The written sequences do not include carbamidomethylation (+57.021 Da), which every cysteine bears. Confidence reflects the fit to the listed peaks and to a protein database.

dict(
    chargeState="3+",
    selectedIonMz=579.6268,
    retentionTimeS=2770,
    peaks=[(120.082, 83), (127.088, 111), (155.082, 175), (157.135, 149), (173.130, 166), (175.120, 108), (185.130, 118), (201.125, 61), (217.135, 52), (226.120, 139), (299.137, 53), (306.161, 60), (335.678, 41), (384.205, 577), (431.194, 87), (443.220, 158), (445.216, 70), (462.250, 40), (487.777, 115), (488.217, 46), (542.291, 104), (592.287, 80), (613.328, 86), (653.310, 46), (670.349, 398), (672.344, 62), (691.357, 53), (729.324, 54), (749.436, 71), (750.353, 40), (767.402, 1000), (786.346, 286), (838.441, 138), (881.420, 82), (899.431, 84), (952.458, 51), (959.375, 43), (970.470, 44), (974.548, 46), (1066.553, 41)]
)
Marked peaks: 175.120 [y1 +R] | 306.161 [y2 +M] | 443.220 [y3 +H] | 542.291 [y4 +V] | 613.328 [y5 +A] | 670.349 [y6 +G] | 335.678 [y6^2+] | 767.402 [y7 +P] | 384.205 [y7^2+] | 838.441 [y8 +A] | 1066.553 [y10 +DL] | 691.357 [y13^2+ +PFA] | 155.082 [b2 +GP] | 299.137 [b4 +GS] | 786.346 [b9] | 899.431 [b10 +L] | 970.470 [b11 +A] | 653.310 [b8-H2O] | 881.420 [b10-H2O] | 952.458 [b11-H2O] | 127.088 [a2] | 157.135 [internal LA-CO] | 185.130 [internal LA] | 226.120 [internal APG] | 431.194 [internal PFAD] | 462.250 [internal PGAVH] | 120.082 [imm. F]
Call: GPGSGPFADLAPGAVHMR [secure]
Mass error: +7.0 ppm | Matched intensity: 83% | Protein match: Ribonuclease P protein subunit p25 (RPP25, Q9BUL9) | Location: 22-39 | Precursor neutral mass: 1735.859 Da | Order not fixed by the main ion series: G1-P2, G3-S4, P6-A8

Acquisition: The biological material was derived from Homo sapiens. Fragmentation was done with HCD.